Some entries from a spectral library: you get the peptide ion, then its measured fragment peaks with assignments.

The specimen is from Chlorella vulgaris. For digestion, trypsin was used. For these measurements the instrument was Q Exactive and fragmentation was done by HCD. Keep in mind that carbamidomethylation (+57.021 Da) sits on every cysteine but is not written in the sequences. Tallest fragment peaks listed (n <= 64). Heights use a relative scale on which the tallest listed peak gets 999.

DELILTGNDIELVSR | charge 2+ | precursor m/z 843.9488
101.0712 110
102.0555 120 Imm-E
120.0809 481
126.0549 83
129.1024 229
130.0649 132
130.0860 85
136.0755 396
141.1023 85
143.1178 115
147.1130 158
155.0812 102
157.0970 100
159.0766 92 internal TG
167.0809 181
169.0976 157
171.1129 130
175.1191 242 y1
184.0731 97
185.0926 203
199.1803 101 internal LI-CO
201.1232 110
216.0977 85
217.0812 250 a2
226.1183 94
227.1751 82 internal LI
244.0927 121
245.0763 999 b2
251.0675 95
258.1449 116
262.1498 102 y2
266.1495 87
298.1763 82
330.1653 89 a3
346.2087 202
358.1599 862 b3
391.1600 96
429.1349 116
448.2345 95
471.2488 201 b4
474.3007 84 y4
522.2654 454
621.3240 180
654.3377 93
716.4241 119 y6
720.3812 200
762.8602 87
777.3892 190
801.6332 135
826.1430 90
835.4323 240 p-NH3(2+)
867.4591 102
906.4683 300
1002.5209 445 y9
1050.4689 105
1103.5658 628 y10
1110.5587 191
1111.5465 108
1199.6099 92 y11-NH3
1216.6512 497 y11
1218.6384 132
1320.5984 100
1321.5837 106
1329.7280 163 y12
Probability correct: 0.99

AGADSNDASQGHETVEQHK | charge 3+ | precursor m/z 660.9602
101.0714 408 a2
110.0716 371 Imm-H
129.0660 652 b2
129.1023 384 y1-H2O
130.0864 278 y1-NH3
141.0657 490
147.1129 617 y1
155.0815 250
158.0925 432
159.0766 405
186.0876 385
187.0716 619
200.1030 341 b3
202.0826 119
218.1499 481
230.0772 380
244.0931 199 internal GAD
273.1207 101 internal SQG
283.1045 247
284.1716 222 y2
289.1868 543
301.1141 952 internal NDA
315.1288 199 b4
327.1297 143
329.1094 113
344.1570 147 internal ASQG
372.1520 290
400.2193 131
418.2301 589
424.1452 156
452.1409 110
469.1656 115
517.2992 393
567.1719 101
584.1934 100
628.3353 150
640.3046 170 y11(2+)
642.7918 103
645.3502 155
646.3619 241
675.8229 162 y12(2+)
716.3973 314
717.3968 559
733.3321 202 y13(2+)
741.3803 127 y6
782.3404 107
790.3646 158 y14(2+)
825.8702 98
831.4189 317
832.4238 635
833.8679 240 y15(2+)
834.3842 260
870.4193 123 y7
882.3752 114 y16-H2O(2+)
891.3844 185 y16(2+)
929.4454 204
945.4629 362
946.4664 999
955.9116 101
1017.5021 303
1027.4774 104
1064.4969 153 y9
1132.5338 100
1257.5245 123
Probability correct: 0.99

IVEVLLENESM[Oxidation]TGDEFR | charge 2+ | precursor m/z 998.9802
101.0714 56
102.0553 85 Imm-E
120.0810 214 Imm-F
129.1022 369
136.0757 157
143.0811 156
147.1124 71
155.0811 67
175.1186 188 y1
183.1132 164
184.0724 73
185.1650 563 a2
197.1283 77
199.1805 59 internal LL-CO
200.1377 63
201.1233 168 internal VE-CO
213.0867 65
213.1593 769 b2
226.1190 197
227.1739 73 internal LL
228.1340 82
229.1179 391 internal VE
251.0669 260
283.1400 211
322.1863 236 y2
326.2437 69 internal VLL
328.1870 344 internal VEV
342.2018 999 b3
407.2388 62
413.2760 166 a4
427.2913 59
441.2710 641 b4
451.2288 224 y3
455.2842 235 internal EVLL
485.3071 69
509.3325 72
531.2872 143
554.3524 198 b5
568.3670 140
623.2728 203 y5
675.3124 212
724.3196 245 y6
837.3643 419
850.4310 310
894.3860 228 y8-CH4SO
958.3826 323 y8
1023.4254 85
1087.4382 150 y9
1088.4579 58
1137.4747 226 y10-CH4SO
1201.4664 297 y10
1202.4532 141
1266.5197 300 y11-CH4SO
1313.4921 57 y11-NH3
1330.5212 329 y11
1375.6550 55
1379.6036 388 y12-CH4SO
1443.5997 343 y12
1456.6864 67
1492.6558 155
1556.6731 259 y13
1571.7147 67
1584.8217 137
1585.7943 74
Probability correct: 0.99

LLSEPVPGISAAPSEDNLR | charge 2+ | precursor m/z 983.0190
101.0713 26
120.0805 53
129.1022 52
136.0753 51
138.0550 29
141.1024 66 internal AP-CO
143.1184 26
147.4094 50
147.5205 29
155.0816 96 internal PG
169.0967 115 internal AP
169.1333 180 internal PV-CO
175.1192 128 y1
184.0730 32
197.1282 158 internal PV
199.1806 143 a2
201.1230 31 internal LS
217.0820 83 internal SE
226.1182 25
227.1023 25 internal EP
227.1751 163 b2
240.1347 29 internal AAP
240.1702 33
268.1645 84 internal PGI
283.1404 75
296.1240 26 internal SEP-H2O
296.1966 110 b3-H2O
310.2120 79
312.1544 25 internal LSE-H2O
314.1332 134 internal SEP
314.2071 91 b3
330.1643 48 internal LSE
337.1867 28
395.1894 61
402.2451 143 y3
413.2052 49 internal SEPV
422.2025 30
425.2388 67 b4-H2O
443.2490 92 b4
497.2775 87
508.2737 58
517.2758 27 y4
526.2847 30
639.3683 26 b6
663.8373 230 y13(2+)
664.3356 240 y13(2+)+i
787.4078 34
830.3962 296 y7
901.4373 106 y8
906.4863 25
935.4126 63
972.4687 82 y9
1007.4949 28
1020.4971 51
1059.5021 327 y10
1178.5745 116
1229.6013 63 y12
1230.6058 65 y12+i
1326.6643 999 y13
1405.7101 43
1476.7222 27
1522.7937 192 y15
1524.7745 82
1573.7734 78
Probability correct: 0.99

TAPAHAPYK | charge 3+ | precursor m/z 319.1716
100.0761 23
101.0714 87
102.0554 18
103.0547 59
110.0717 144 Imm-H
112.0875 19
115.0874 21
116.0710 16
120.0811 999
127.0873 28
129.1025 229 y1-H2O
130.0865 177 y1-NH3
132.1021 18
134.9933 25
136.0759 85 Imm-Y
141.1024 63
143.1182 25
145.0973 280 a2
147.1129 235 y1
155.0821 15 b2-H2O
158.0925 23
169.0971 40
169.1340 17
173.0921 57 b2
175.1191 103
183.1129 18
186.0876 16
201.1237 22
209.1038 58
217.0799 29
217.1005 22
233.1279 29
235.0826 20
235.1082 52
245.0771 128
246.1809 126
260.1977 19
261.1246 17
263.1032 32
270.1928 20
272.1715 39
280.1397 21 internal AHA
289.1620 17
306.1568 34 internal PAH
308.1409 33
308.1625 37 y5(2+)
308.6684 20
310.1802 28 y2
334.6774 30
343.6844 18 y6(2+)
357.2140 75
360.1987 32
371.2411 39
375.2241 24
377.1936 34 internal APAH
385.2571 26
392.2119 54 y7(2+)
407.2299 86 y3
433.2385 22
478.2664 42 y4
490.2509 200
541.3354 27
615.3259 23 y5
686.3643 26 y6
Probability correct: 0.99

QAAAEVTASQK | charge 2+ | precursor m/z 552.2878
101.0714 999 a1
102.0556 137 Imm-E
115.0870 145
127.0869 81
129.0659 184
129.1025 520 y1-H2O
130.0864 151 y1-NH3
141.0657 138
143.0817 209
147.1131 337 y1
154.0977 100
155.0817 205
158.0926 269
159.0765 109
171.0764 76
172.1075 131 a2
173.0924 91
175.1189 252
182.0929 124 b2-H2O
186.0876 253
189.0874 79
200.1035 168 b2
201.0871 122
216.0985 110
217.0823 72
218.1502 79
226.1175 121
252.0980 88
254.1131 132 b3-NH3
256.0923 190
258.1458 114 y2-NH3
270.1090 68
271.1403 69 b3
272.1256 79 internal AAE
276.1673 71
297.1566 95
301.1140 370
325.1514 93 b4-NH3
327.1299 173
362.2027 155 y3
372.1508 329
504.2506 154
505.2375 213
534.2881 260 y5
543.2857 195 p-H2O(2+)
544.2776 88
554.2635 91
615.2839 69
616.2733 94
632.3085 274
633.2822 361
644.3317 71
731.3750 131
732.3687 239
745.4187 76
762.3943 86 y7
802.4133 75
803.4069 167
833.4290 83 y8
904.4690 114 y9
917.4376 94
918.4271 229
974.4636 92
975.4529 204
Probability correct: 0.99